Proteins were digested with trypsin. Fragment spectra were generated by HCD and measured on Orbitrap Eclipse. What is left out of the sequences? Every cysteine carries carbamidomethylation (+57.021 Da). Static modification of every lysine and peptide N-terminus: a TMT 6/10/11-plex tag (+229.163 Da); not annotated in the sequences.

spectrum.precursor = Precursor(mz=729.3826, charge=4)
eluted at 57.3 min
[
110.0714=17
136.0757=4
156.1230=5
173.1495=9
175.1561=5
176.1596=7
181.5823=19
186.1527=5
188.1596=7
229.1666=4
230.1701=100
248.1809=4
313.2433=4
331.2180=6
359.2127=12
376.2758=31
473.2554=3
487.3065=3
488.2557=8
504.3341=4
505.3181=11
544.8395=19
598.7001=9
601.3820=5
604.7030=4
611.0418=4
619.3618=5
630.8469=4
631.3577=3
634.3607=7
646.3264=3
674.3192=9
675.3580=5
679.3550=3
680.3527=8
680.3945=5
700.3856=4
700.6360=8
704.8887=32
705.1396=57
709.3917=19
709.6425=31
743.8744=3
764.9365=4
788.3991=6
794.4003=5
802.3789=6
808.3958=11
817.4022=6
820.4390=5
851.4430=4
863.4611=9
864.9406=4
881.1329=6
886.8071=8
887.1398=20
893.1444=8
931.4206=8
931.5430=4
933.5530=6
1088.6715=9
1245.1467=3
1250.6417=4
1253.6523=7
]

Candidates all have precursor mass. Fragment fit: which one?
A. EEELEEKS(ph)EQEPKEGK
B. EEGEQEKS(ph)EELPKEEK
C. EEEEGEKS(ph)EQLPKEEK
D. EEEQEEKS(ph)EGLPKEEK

B (EEGEQEKS(ph)EELPKEEK).

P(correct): 99%
Marked peaks:
376.2758 → y1
505.3181 → y2
634.3607 → y3
1088.6715 → y5
544.8395 → y5(2+)
601.3820 → y6(2+)
359.2127 → b1
488.2557 → b2
674.3192 → b4
802.3789 → b5
931.4206 → b6
487.3065 → y2-H2O
764.9365 → y9-H3PO4(2+)
679.3550 → b8-H3PO4(2+)
743.8744 → b9-H3PO4(2+)
808.3958 → b10-H3PO4(2+)
864.9406 → b11-H3PO4(2+)
331.2180 → a1
646.3264 → a4
704.8887 → parent-H3PO4(4+)
230.1701 → cleaved tag
705.1396 → parent-H3PO4(4+) M+1